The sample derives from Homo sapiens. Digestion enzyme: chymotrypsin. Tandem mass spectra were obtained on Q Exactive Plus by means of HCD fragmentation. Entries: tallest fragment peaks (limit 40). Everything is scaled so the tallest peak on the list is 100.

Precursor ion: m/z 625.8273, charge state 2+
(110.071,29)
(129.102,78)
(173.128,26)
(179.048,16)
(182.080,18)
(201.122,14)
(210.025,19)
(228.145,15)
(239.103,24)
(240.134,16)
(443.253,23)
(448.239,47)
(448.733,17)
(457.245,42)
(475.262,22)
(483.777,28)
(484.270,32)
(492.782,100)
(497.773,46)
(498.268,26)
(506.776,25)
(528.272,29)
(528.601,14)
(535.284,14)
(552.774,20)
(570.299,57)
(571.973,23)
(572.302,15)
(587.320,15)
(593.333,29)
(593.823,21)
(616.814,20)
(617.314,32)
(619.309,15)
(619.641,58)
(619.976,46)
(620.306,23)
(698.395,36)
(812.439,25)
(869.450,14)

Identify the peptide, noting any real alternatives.
ARNLDKNTVGY, probability 99%

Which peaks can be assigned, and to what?
y(1) = 182.080 | b(2) = 228.145 | y(2) = 239.103 | b(8)-H2O^2+ = 448.239 | b(8)-NH3^2+ = 448.733 | b(8)^2+ = 457.245 | b(9)-H2O^2+ = 497.773 | b(9)-NH3^2+ = 498.268 | b(9)^2+ = 506.776 | b(10)^2+ = 535.284 | b(5) = 570.299 | prec-H2O^2+ = 616.814 | prec-NH3^2+ = 617.314 | b(6) = 698.395 | b(7) = 812.439

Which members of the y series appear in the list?
y1 and y2.

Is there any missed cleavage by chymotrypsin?
The missed-cleavage count is 1, with no cut after L4.

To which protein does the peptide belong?
DnaJ homolog subfamily C member 11 (DNAJC11, Q9NVH1), residues 259 to 269.